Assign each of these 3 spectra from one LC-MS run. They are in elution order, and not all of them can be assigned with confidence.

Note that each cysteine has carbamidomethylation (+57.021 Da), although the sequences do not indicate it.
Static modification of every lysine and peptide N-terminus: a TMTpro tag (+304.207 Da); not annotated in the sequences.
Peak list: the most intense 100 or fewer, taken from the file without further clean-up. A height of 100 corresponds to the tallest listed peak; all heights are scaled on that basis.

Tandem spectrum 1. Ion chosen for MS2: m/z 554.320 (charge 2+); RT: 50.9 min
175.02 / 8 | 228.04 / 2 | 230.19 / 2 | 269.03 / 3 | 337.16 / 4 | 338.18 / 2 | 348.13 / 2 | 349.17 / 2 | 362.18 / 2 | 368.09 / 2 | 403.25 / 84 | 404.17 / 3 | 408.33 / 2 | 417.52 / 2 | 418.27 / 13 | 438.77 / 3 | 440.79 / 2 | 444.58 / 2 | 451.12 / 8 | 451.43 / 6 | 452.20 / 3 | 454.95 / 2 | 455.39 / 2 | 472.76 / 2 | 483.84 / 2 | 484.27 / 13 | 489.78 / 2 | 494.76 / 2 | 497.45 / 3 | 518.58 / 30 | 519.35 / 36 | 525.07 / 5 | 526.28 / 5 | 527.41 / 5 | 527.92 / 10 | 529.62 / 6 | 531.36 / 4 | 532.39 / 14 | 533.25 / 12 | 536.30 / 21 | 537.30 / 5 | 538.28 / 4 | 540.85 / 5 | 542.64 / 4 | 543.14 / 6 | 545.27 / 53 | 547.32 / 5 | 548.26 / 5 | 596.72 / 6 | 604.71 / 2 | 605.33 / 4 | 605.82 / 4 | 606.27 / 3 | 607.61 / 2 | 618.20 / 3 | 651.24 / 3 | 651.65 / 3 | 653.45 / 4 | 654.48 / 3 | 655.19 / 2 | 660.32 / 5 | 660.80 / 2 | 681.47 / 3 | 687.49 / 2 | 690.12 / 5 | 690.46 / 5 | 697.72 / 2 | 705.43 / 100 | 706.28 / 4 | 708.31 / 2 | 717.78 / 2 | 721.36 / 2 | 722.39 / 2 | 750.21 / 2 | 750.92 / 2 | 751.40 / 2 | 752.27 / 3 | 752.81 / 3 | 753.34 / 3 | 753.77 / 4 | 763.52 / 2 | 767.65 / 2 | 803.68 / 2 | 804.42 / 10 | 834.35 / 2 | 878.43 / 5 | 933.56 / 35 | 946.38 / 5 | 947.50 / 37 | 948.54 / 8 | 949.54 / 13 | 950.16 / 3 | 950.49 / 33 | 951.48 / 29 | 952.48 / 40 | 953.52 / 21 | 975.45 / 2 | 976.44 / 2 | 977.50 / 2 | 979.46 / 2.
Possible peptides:
- LTADVER - 55%
Assigned peaks: 403.25 is y3, 404.17 is y3 13C, 418.27 is b1, 519.35 is b2, 545.27 is precursor-18^2+, 687.49 is b4-18, 705.43 is b4, 706.28 is b4 13C, 804.42 is b5, 933.56 is b6

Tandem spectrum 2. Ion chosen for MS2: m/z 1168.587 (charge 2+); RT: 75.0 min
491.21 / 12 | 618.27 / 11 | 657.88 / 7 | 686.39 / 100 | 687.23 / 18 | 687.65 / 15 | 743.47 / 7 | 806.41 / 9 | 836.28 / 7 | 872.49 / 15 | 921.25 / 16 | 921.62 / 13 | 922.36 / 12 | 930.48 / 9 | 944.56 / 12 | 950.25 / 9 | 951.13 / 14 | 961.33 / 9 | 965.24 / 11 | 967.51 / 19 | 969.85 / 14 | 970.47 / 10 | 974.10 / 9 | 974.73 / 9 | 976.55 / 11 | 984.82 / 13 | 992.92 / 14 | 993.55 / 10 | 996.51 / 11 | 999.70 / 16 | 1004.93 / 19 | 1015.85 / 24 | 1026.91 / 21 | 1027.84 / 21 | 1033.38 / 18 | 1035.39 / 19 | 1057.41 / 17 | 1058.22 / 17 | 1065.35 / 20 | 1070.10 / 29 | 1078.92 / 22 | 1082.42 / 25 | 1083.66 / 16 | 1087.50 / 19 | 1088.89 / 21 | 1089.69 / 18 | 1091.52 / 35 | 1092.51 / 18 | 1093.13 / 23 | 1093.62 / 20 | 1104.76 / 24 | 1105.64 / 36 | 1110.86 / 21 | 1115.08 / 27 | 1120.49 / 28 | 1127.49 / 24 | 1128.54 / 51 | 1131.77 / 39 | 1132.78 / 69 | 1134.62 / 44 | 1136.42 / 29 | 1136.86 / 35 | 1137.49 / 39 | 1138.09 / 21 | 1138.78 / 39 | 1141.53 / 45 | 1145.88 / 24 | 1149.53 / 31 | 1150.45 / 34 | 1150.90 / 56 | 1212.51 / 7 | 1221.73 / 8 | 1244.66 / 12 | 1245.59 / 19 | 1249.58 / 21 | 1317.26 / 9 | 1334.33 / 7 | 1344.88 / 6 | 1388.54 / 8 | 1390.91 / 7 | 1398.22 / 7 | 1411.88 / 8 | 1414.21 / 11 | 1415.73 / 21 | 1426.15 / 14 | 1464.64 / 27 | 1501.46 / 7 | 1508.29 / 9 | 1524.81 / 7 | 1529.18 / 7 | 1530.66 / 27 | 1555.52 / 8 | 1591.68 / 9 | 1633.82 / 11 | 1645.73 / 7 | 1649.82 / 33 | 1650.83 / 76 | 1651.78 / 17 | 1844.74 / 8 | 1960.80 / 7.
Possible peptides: unidentified

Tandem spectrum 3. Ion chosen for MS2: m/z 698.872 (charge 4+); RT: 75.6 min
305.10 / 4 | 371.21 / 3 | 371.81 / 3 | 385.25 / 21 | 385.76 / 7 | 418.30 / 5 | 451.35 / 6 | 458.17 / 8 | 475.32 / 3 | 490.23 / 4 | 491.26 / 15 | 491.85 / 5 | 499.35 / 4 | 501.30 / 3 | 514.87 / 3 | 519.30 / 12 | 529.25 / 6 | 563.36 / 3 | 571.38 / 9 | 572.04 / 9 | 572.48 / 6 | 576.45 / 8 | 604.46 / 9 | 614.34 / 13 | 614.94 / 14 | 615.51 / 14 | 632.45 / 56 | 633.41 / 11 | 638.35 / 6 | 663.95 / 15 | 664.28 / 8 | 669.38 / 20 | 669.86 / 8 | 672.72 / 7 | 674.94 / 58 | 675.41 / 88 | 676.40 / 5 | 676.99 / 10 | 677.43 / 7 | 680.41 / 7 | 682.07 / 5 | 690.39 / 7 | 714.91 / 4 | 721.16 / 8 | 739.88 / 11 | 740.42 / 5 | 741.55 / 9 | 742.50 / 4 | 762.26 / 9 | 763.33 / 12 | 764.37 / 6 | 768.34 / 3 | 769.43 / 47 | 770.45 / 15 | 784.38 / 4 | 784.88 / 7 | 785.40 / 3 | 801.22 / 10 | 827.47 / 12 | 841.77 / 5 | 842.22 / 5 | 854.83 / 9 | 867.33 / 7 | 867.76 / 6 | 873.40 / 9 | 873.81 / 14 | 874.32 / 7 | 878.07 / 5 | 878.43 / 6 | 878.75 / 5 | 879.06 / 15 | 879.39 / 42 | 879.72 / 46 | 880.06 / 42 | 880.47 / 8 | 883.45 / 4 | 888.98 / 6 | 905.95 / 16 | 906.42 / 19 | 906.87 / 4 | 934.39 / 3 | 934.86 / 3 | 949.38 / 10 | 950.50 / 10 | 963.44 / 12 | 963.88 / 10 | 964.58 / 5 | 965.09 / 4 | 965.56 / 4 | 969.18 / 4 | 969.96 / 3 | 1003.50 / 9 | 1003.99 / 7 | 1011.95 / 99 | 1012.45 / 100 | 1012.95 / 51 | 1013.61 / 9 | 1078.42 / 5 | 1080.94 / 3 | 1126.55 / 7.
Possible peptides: no confident match

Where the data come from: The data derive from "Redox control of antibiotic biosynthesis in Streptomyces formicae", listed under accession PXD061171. The origin of the sample is Streptomyces formicae. Sample conditions: material: whole-cell biomass; medium: SFM agar; time: 5 days growth. The protease here was trypsin. The spectra come from Orbitrap Eclipse, and fragmentation was by CID. Low-resolution MS/MS; allow 0.5 m/z on fragment masses.